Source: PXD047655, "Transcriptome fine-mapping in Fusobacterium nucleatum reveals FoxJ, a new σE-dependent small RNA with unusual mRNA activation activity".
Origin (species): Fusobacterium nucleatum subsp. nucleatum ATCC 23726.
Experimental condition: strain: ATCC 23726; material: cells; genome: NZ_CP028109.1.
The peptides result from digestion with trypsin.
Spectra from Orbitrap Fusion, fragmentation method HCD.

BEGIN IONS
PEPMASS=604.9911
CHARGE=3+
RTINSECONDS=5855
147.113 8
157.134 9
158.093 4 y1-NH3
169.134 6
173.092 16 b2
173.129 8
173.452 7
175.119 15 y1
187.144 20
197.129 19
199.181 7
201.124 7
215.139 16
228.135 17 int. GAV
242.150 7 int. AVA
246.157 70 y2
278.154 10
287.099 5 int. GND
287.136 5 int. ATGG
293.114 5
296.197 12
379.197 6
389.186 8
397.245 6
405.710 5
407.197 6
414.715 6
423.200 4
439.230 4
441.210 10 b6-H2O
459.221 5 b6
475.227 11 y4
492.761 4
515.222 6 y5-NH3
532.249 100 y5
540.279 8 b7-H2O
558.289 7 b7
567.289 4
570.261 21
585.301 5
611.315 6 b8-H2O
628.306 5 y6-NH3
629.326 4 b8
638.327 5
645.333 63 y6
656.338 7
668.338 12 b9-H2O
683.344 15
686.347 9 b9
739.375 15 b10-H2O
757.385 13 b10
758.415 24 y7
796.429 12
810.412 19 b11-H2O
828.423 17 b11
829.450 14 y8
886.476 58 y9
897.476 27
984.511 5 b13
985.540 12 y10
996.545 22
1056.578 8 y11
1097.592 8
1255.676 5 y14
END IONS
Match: TATGGAVAGAAVGALLGNDAR (99%)
PTMs: none
Molecular formula: C75H129N25O27
Theoretical neutral mass: 1811.9490 Da
Error: +1.4 ppm
Explained intensity: 65%
Bond coverage: 15 of 20
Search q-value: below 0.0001
From protein: YMGG-like Gly-zipper domain-containing protein (HMPREF0397_0433, D5RB48)
Protein positions: 24-44
Protein's organism: Fusobacterium nucleatum
Order not fixed by the main ion series: T1-A2, T3-A6, N18-D19